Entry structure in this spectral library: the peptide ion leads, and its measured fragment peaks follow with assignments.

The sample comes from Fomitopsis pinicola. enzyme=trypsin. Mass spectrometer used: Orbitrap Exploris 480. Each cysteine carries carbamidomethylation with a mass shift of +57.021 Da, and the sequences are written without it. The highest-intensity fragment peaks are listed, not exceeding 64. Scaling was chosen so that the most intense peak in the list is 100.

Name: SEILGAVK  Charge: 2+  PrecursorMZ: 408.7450
moz: 777.130, rel: 8 / moz: 600.409, rel: 28, id: y(6) / moz: 537.280, rel: 12 / moz: 527.331, rel: 14 / moz: 487.322, rel: 20, id: y(5) / moz: 374.239, rel: 17, id: y(4) / moz: 371.243, rel: 9 / moz: 355.233, rel: 9, id: ILGA internal /
moz: 332.947, rel: 44 / moz: 332.897, rel: 9 / moz: 331.885, rel: 17 / moz: 314.941, rel: 48 / moz: 313.939, rel: 12 / moz: 246.182, rel: 17, id: y(2) / moz: 242.151, rel: 14, id: LGA internal / moz: 238.961, rel: 11 /
moz: 226.558, rel: 100 / moz: 226.527, rel: 13 / moz: 217.082, rel: 28, id: b(2) / moz: 192.758, rel: 7 / moz: 189.087, rel: 38, id: a(2) / moz: 175.119, rel: 21 / moz: 171.076, rel: 9 / moz: 154.049, rel: 8 /
moz: 147.113, rel: 18, id: y(1) / moz: 143.118, rel: 10 / moz: 136.076, rel: 21 / moz: 129.102, rel: 31, id: y(1)-H2O / moz: 129.066, rel: 14 / moz: 126.055, rel: 11
Confidence in the match: very high, 99%

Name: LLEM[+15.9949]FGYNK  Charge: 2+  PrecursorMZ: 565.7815
moz: 953.474, rel: 12, id: y(8)-CH4SO / moz: 904.387, rel: 21, id: y(7) / moz: 875.445, rel: 26 / moz: 840.388, rel: 23, id: y(7)-CH4SO / moz: 822.379, rel: 10 / moz: 817.446, rel: 12 / moz: 806.427, rel: 9 / moz: 791.379, rel: 10 /
moz: 780.329, rel: 7 / moz: 746.400, rel: 21 / moz: 704.372, rel: 22 / moz: 693.334, rel: 14 / moz: 680.343, rel: 7 / moz: 633.316, rel: 9 / moz: 629.331, rel: 11 / moz: 628.315, rel: 19, id: y(5) /
moz: 518.298, rel: 12 / moz: 502.283, rel: 7 / moz: 489.285, rel: 6 / moz: 481.239, rel: 9, id: y(4) / moz: 463.169, rel: 8 / moz: 267.205, rel: 6 / moz: 261.156, rel: 15, id: y(2) / moz: 240.134, rel: 8 /
moz: 227.175, rel: 13, id: b(2) / moz: 226.550, rel: 100 / moz: 226.119, rel: 8 / moz: 215.139, rel: 8 / moz: 213.161, rel: 20 / moz: 199.181, rel: 55, id: a(2) / moz: 199.145, rel: 14 / moz: 185.165, rel: 19 /
moz: 178.055, rel: 7 / moz: 175.251, rel: 8 / moz: 175.120, rel: 15 / moz: 147.114, rel: 10, id: y(1) / moz: 136.076, rel: 18, id: immonium Y / moz: 130.087, rel: 8, id: y(1)-NH3 / moz: 129.102, rel: 57, id: y(1)-H2O / moz: 120.081, rel: 18, id: immonium F
Confidence in the match: very high, 99%